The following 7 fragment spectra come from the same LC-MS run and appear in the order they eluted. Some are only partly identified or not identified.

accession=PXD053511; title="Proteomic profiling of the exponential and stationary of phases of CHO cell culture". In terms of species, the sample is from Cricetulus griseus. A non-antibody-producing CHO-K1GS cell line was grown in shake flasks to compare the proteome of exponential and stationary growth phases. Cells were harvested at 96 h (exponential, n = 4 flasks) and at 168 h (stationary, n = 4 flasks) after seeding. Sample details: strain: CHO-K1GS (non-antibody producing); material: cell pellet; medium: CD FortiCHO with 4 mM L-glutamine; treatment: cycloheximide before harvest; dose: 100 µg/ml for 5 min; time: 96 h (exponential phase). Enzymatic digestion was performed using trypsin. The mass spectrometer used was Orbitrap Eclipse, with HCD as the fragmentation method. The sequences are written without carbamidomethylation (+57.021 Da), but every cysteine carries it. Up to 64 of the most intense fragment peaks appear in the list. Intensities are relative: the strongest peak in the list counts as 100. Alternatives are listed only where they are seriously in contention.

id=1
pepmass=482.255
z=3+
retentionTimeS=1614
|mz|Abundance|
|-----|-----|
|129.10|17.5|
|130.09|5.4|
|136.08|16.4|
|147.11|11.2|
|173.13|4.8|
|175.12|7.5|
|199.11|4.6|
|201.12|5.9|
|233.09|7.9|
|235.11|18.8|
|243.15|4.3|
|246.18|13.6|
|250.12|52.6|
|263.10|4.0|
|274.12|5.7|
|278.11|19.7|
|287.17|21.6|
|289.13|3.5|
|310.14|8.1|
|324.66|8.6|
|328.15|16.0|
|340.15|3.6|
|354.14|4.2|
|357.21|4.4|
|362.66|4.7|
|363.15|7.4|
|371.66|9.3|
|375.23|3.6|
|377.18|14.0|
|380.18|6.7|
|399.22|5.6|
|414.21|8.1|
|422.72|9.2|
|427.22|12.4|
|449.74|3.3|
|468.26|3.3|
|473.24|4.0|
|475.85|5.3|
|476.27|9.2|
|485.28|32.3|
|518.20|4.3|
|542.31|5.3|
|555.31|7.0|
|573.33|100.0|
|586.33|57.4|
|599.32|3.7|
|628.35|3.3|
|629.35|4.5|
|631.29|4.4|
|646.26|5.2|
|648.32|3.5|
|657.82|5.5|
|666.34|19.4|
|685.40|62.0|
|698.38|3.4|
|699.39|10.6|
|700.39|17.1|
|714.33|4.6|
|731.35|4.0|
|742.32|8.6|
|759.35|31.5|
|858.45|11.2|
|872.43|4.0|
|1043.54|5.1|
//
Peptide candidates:
1. ICKNDQIPTEVK (secure, 99%)
Backbone bonds with an ion: 10 of 11
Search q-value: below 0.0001
Order taken from the database: N4-D5
Assigned peaks: 129.10 = y1-H2O, 130.09 = y1-NH3, 147.11 = y1, 199.11 = int(PT), 243.15 = int(KN), 246.18 = y2, 250.12 = b4-NH3 2+, 274.12 = b2, 287.17 = y5 2+, 289.13 = int(CK), 310.14 = int(PTE-H2O), 328.15 = int(PTE), 357.21 = y3-H2O, 371.66 = b6-NH3 2+, 375.23 = y3, 380.18 = b6 2+, 399.22 = y7-NH3 2+, 427.22 = int(PTEV), 476.27 = y4, 518.20 = int(CKND), 555.31 = y5-H2O, 573.33 = y5, 631.29 = b5, 657.82 = y11-NH3 2+, 666.34 = y11 2+, 731.35 = a6, 742.32 = b6-NH3, 759.35 = b6, 872.43 = b7, 1043.54 = y9

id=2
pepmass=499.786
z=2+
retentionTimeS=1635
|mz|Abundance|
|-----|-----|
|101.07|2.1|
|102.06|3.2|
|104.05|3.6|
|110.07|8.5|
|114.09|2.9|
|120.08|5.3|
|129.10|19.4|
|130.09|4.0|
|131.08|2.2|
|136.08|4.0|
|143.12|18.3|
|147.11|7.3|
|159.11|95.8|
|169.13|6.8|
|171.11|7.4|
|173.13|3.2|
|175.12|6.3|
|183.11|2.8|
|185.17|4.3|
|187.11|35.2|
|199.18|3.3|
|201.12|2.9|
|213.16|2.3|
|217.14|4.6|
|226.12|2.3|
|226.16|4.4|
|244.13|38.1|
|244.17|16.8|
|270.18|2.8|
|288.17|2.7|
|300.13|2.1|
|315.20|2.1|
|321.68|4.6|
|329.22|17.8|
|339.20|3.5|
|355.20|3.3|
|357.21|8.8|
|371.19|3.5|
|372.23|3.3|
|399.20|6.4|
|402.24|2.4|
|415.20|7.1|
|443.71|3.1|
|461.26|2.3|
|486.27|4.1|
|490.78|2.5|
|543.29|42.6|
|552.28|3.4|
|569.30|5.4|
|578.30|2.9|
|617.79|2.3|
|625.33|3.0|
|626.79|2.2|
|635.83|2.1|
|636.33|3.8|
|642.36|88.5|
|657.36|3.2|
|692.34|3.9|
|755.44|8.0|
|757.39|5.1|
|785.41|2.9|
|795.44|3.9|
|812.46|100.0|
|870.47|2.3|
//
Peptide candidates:
1. SVGIVGNQPK (secure, 99%)
Backbone bonds with an ion: 8 of 9
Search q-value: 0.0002
Order taken from the database: S1-V2
Assigned peaks: 101.07 = immonium Q, 129.10 = y1-H2O, 130.09 = y1-NH3, 143.12 = int(GI-CO), 147.11 = y1, 159.11 = a2, 171.11 = int(GI), 185.17 = int(IV-CO), 187.11 = b2, 213.16 = int(IV), 226.12 = b3-H2O, 226.16 = y2-H2O, 244.13 = b3, 244.17 = y2, 270.18 = int(VGI), 300.13 = int(GNQ), 321.68 = y6 2+, 329.22 = a4, 339.20 = b4-H2O, 355.20 = y3-NH3, 357.21 = b4, 372.23 = y3, 399.20 = int(VGNQ), 486.27 = y4, 490.78 = p-H2O 2+, 543.29 = y5, 625.33 = y6-NH3, 642.36 = y6, 755.44 = y7, 795.44 = y8-NH3, 812.46 = y8

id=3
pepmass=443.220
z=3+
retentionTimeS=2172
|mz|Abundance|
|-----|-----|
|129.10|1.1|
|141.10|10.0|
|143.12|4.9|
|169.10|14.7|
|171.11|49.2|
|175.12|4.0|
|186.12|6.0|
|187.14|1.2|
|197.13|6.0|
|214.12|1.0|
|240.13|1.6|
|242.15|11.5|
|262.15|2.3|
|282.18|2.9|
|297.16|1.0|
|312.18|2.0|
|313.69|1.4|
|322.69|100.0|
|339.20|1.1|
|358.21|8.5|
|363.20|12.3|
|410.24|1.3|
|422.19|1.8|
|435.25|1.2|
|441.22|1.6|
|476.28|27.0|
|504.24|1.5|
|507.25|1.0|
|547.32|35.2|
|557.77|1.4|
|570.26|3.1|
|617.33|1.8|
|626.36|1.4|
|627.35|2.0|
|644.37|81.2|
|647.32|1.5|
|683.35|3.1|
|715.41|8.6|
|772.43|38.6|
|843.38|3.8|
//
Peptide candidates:
1. NVTGLCLEEHR (probable, 90%)
Backbone bonds with an ion: 8 of 10
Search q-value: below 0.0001
Order taken from the database: N1-V2, G4-L5
Assigned peaks: 175.12 = y1, 186.12 = a2, 214.12 = b2, 297.16 = b3-H2O, 312.18 = y2, 422.19 = y6 2+, 441.22 = y3, 507.25 = y8 2+, 557.77 = y9 2+, 570.26 = y4, 683.35 = y5, 843.38 = y6
Probable second peptide in the scan: LGAPALTSR (2+, m/z 443.26): 171.11 = b2, 242.15 = b3, 262.15 = y2, 339.20 = b4, 363.20 = y3, 410.24 = b5, 476.28 = y4, 547.32 = y5, 644.37 = y6, 715.41 = y7, 772.43 = y8

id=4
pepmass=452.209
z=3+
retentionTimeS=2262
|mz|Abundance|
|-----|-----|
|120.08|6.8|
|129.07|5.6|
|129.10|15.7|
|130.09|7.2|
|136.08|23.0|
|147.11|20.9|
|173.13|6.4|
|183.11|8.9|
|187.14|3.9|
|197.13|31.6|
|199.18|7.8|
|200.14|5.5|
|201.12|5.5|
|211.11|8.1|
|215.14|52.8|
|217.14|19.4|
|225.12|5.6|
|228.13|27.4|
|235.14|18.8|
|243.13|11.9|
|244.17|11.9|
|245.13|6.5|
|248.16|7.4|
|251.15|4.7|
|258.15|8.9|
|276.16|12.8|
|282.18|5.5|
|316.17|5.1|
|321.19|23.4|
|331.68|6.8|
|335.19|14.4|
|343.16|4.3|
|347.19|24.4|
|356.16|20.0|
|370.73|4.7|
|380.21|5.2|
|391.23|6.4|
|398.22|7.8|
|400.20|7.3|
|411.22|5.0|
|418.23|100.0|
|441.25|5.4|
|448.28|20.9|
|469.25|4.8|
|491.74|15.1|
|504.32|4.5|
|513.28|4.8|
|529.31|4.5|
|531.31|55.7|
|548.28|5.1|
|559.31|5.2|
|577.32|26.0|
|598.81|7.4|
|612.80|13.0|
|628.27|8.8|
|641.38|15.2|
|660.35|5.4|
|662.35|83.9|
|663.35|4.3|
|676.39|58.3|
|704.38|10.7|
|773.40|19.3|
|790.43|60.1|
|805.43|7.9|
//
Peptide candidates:
1. VGDYAHAAEYMK (uncertain, 60%)
Assigned peaks: 129.10 = a2, 130.09 = y1-NH3, 136.08 = immonium Y, 147.11 = y1, 628.27 = y11 2+
Probable second peptide in the scan: INVELSTK (2+, m/z 452.26): 228.13 = b2, 248.16 = y2, 335.19 = y3, 448.28 = y4, 577.32 = y5, 676.39 = y6, 790.43 = y7

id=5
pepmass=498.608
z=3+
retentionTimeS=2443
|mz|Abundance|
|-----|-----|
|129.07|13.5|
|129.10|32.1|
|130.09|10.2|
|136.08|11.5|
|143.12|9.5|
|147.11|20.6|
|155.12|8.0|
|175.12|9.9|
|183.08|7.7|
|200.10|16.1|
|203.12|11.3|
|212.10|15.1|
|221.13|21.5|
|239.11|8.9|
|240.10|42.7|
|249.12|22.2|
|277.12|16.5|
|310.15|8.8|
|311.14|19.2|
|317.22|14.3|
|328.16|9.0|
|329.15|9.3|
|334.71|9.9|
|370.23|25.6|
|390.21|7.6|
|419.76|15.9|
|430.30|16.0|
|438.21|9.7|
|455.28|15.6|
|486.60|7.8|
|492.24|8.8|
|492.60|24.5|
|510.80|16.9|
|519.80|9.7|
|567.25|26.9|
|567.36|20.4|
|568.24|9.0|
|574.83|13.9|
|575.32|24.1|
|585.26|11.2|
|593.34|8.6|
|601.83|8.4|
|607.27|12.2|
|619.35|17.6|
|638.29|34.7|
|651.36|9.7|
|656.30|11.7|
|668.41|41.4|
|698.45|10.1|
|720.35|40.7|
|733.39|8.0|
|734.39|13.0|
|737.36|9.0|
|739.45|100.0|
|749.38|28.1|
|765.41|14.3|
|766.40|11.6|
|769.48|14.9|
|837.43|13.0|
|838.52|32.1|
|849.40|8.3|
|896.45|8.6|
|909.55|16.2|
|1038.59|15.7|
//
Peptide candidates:
1. QQAQEAVATHLGLK (secure, 99%)
Backbone bonds with an ion: 11 of 13
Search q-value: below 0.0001
Order taken from the database: G12-L13
Assigned peaks: 129.10 = y1-H2O, 130.09 = y1-NH3, 147.11 = y1, 200.10 = int(QA), 239.11 = b2-H2O, 240.10 = b2-NH3, 310.15 = b3-H2O, 311.14 = b3-NH3, 317.22 = y3, 328.16 = b3, 329.15 = int(AQE), 334.71 = y6 2+, 370.23 = y7 2+, 419.76 = y8 2+, 430.30 = y4, 438.21 = b4-H2O, 455.28 = y9 2+, 492.60 = p-H2O 3+, 510.80 = y10-H2O 2+, 519.80 = y10 2+, 567.25 = b5-H2O, 567.36 = y5, 574.83 = y11-H2O 2+, 575.32 = y11-NH3 2+, 585.26 = b5, 619.35 = y12 2+, 638.29 = b6-H2O, 656.30 = b6, 668.41 = y6, 737.36 = b7-H2O, 739.45 = y7, 838.52 = y8, 909.55 = y9, 1038.59 = y10
Probable second peptide in the scan: FELDTSER (2+, m/z 498.74): 175.12 = y1, 277.12 = b2, 492.24 = y4, 607.27 = y5, 720.35 = y6, 849.40 = y7

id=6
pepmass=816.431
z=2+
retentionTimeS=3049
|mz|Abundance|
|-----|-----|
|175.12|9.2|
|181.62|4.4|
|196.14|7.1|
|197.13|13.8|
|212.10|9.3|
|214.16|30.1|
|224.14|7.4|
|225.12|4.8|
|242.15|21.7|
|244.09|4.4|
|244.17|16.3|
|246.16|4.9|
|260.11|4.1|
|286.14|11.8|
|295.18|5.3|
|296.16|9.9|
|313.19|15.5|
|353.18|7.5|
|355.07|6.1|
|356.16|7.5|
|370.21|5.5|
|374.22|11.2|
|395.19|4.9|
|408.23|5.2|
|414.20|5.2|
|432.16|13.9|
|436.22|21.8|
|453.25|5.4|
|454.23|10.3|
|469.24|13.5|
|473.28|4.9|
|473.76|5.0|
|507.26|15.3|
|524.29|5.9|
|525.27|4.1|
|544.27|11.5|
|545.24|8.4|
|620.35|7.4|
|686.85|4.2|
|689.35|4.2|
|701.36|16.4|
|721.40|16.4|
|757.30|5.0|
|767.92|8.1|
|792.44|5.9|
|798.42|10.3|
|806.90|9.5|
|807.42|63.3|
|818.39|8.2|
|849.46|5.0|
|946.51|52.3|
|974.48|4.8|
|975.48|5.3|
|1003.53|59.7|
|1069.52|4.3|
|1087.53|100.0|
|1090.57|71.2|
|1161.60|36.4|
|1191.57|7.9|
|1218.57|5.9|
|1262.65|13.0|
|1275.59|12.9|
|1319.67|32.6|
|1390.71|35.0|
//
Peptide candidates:
1. QLAGTASGPGATFVQAR (secure, 99%)
Backbone bonds with an ion: 15 of 16
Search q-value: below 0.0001
Order taken from the database: Q1-L2
Assigned peaks: 175.12 = y1, 212.10 = int(GPG), 214.16 = a2, 224.14 = b2-H2O, 225.12 = b2-NH3, 242.15 = b2, 246.16 = y2, 295.18 = b3-H2O, 296.16 = b3-NH3, 313.19 = b3, 353.18 = b4-NH3, 370.21 = b4, 374.22 = y3, 453.25 = b5-H2O, 454.23 = b5-NH3, 473.28 = y4, 473.76 = y9 2+, 524.29 = b6-H2O, 525.27 = b6-NH3, 620.35 = y5, 686.85 = y15-H2O 2+, 721.40 = y6, 792.44 = y7, 807.42 = p-H2O 2+, 849.46 = y8, 946.51 = y9, 1003.53 = y10, 1090.57 = y11, 1161.60 = y12, 1262.65 = y13, 1319.67 = y14, 1390.71 = y15

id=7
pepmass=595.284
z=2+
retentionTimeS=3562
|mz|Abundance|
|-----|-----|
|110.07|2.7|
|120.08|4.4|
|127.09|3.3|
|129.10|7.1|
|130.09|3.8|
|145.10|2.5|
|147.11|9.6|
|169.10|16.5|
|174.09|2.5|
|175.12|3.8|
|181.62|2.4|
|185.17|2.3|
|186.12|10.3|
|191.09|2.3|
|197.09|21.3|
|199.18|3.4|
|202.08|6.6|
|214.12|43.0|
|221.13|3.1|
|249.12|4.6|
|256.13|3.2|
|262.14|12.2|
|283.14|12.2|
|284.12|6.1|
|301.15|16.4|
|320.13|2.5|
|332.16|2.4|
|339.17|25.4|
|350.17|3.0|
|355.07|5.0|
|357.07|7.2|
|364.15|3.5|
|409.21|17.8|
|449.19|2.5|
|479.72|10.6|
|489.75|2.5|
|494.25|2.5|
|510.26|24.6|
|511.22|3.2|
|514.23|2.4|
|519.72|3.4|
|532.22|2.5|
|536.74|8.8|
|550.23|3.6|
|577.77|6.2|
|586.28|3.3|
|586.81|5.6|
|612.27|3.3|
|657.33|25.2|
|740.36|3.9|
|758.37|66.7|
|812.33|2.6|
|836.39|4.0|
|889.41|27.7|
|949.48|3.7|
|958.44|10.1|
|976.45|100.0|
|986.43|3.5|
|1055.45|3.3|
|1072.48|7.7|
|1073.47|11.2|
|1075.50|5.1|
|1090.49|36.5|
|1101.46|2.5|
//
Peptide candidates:
1. VNSMTFTFDK (secure, 99%)
Backbone bonds with an ion: 9 of 9
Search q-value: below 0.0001
Order taken from the database: none
Assigned peaks: 120.08 = immonium F, 129.10 = y1-H2O, 130.09 = y1-NH3, 147.11 = y1, 174.09 = int(NS-CO), 186.12 = a2, 197.09 = b2-NH3, 202.08 = int(NS), 214.12 = b2, 221.13 = int(TF-CO), 249.12 = int(TF), 262.14 = y2, 283.14 = b3-H2O, 284.12 = b3-NH3, 301.15 = b3, 320.13 = int(SMT), 332.16 = int(TFT-H2O), 350.17 = int(TFT), 364.15 = int(TFD), 409.21 = y3, 479.72 = y8-H2O 2+, 510.26 = y4, 511.22 = int(FTFD), 536.74 = y9-H2O 2+, 586.28 = p-H2O 2+, 657.33 = y5, 740.36 = y6-H2O, 758.37 = y6, 889.41 = y7, 958.44 = y8-H2O, 976.45 = y8, 1072.48 = y9-H2O, 1073.47 = y9-NH3, 1090.49 = y9